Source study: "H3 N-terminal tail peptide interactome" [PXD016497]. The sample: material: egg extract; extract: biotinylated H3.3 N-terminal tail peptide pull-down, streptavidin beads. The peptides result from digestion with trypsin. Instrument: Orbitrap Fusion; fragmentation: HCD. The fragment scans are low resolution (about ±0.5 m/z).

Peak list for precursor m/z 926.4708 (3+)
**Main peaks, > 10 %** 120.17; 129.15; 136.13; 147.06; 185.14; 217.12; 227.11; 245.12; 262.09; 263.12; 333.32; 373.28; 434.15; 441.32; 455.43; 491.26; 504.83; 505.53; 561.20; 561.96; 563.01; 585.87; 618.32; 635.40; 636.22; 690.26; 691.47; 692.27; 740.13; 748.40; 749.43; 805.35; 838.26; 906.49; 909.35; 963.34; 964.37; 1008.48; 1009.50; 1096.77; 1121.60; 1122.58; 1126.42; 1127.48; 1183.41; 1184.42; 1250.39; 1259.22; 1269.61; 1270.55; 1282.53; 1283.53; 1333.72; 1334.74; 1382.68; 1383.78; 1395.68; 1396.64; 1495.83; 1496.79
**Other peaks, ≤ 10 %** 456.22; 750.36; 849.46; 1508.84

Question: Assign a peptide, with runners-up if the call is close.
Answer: FNPFQLTNHAVLLVGYGTDQQTGEK
Estimated confidence: confident, 99%
Alternatives: none

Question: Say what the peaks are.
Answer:
136.13: immonium Y
147.06: y1
245.12: b2-17
262.09: b2
434.15: y4
585.87: b10^2+
635.40: b11^2+
690.26: y6
692.27: b12^2+
748.40: b13^2+
805.35: y7
906.49: y8
963.34: y9
964.37: y9 M+1
1126.42: y10
1183.41: y11
1269.61: b11
1282.53: y12
1283.53: y12 M+1
1382.68: b12
1383.78: b12 M+1
1395.68: y13
1396.64: y13 M+1
1495.83: b13
1496.79: b13 M+1
1508.84: y14

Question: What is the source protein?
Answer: Dipeptidyl peptidase 1 (ctsc.L, Q7T0N7), residues 392 to 416; the same sequence is also encoded elsewhere (other genes: 1).

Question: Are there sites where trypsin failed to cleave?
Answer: No missed cleavages.

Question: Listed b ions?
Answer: b2, b10, b11, b12 and b13.

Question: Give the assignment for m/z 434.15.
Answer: Identity of m/z 434.15: y4 - the last 4 residues (TGEK), charge 1+.